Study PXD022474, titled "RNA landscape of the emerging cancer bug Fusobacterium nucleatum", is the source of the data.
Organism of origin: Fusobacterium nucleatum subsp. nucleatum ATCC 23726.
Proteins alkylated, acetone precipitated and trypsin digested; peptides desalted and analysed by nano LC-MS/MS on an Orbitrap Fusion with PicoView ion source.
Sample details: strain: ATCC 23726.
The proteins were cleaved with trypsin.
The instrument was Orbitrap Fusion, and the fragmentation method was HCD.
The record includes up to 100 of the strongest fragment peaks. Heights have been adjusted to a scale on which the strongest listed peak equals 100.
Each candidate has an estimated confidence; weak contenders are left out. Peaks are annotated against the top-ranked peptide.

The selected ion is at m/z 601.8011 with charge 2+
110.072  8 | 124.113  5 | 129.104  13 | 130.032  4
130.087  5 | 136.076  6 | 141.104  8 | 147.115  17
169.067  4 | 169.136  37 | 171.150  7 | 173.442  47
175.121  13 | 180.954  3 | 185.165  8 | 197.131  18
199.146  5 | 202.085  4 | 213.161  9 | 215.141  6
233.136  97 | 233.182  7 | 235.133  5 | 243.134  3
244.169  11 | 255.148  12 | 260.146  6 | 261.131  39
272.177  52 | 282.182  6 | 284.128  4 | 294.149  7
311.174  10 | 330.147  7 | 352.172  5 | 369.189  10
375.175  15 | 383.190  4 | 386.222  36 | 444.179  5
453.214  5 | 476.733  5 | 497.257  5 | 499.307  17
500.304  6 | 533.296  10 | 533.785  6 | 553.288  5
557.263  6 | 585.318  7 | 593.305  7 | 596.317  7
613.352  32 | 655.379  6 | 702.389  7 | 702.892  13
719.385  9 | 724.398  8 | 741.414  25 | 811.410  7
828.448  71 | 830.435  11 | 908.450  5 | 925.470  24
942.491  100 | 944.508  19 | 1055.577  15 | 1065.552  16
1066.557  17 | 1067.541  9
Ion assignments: y1 175.121, b2-CH4SO 197.131, NS internal 202.085, a2 233.136, y2-NH3 255.148, b2 261.131, y2 272.177, NSQ internal 330.147, b3 375.175, y3 386.222, y4 499.307, y5 613.352, y6 741.414, y7 828.448, y8-NH3 925.470, y8 942.491, y9 1055.577
Top hit: M[Oxidation]LNSQNINPR
Conf.: 0.99
Chemical formula: C48H83N17O17S
Precursor mass error: +0.2 ppm
Intensity explained: 55%
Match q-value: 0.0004
Organism: Fusobacterium nucleatum
Measured neutral mass: 1201.588 Da
Order not shown by the fragments: none